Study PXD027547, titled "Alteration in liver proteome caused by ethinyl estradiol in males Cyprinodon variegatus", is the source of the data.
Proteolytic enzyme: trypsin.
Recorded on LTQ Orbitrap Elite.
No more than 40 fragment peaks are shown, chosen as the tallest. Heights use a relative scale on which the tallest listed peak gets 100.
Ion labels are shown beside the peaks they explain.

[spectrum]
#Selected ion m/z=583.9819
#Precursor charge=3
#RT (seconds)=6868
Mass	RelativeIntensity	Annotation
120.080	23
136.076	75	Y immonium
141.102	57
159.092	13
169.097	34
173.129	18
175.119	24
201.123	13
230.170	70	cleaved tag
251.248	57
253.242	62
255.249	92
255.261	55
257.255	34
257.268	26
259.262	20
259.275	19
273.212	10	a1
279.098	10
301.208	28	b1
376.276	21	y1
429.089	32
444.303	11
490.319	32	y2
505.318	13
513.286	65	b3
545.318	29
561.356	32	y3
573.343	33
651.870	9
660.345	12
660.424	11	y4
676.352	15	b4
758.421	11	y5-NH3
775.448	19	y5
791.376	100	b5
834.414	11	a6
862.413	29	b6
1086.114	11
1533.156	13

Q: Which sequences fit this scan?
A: (+229.16)-APDYDALDVANK(+229.16)
Confidence: high

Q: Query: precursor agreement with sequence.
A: The m/z calculates to 583.9856, so the error is -6.4 ppm.

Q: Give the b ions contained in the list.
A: b1, b3, b4, b5 and b6.

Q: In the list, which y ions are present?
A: y1, y2, y3, y4 and y5.